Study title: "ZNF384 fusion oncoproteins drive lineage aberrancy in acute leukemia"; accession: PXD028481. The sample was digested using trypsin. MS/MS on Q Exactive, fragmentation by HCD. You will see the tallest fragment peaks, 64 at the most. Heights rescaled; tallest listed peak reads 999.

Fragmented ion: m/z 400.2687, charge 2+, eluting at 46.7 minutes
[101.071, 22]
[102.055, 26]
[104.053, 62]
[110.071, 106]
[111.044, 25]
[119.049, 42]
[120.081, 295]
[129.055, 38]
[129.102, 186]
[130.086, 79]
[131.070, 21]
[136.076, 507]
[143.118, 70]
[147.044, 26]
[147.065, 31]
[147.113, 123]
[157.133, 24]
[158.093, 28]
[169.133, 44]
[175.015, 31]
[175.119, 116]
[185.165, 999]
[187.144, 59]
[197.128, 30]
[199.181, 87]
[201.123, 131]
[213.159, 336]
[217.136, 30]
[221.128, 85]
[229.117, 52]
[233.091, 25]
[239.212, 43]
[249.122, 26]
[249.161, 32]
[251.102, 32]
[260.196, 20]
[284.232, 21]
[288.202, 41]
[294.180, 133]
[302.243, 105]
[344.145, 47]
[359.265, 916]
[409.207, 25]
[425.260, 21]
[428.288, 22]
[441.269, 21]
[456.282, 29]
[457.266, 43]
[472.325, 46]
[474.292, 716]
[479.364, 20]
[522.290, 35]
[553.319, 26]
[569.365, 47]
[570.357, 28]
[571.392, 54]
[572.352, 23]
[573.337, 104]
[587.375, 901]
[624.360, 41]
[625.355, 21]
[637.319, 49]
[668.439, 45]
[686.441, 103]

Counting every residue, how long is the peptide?
It has 7 residues.

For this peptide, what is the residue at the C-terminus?
L/I = leucine or isoleucine.

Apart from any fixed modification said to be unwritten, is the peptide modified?
No modification to report.

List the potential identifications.
VLLDVKL
Probability: 95%
Competing matches: none

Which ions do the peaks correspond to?
185.165 → a2
201.123 → int(LD-CO)
213.159 → b2
229.117 → int(LD)
260.196 → y2
359.265 → y3
441.269 → b4
456.282 → y4-H2O
457.266 → y4-NH3
474.292 → y4
569.365 → y5-H2O
587.375 → y5
668.439 → b6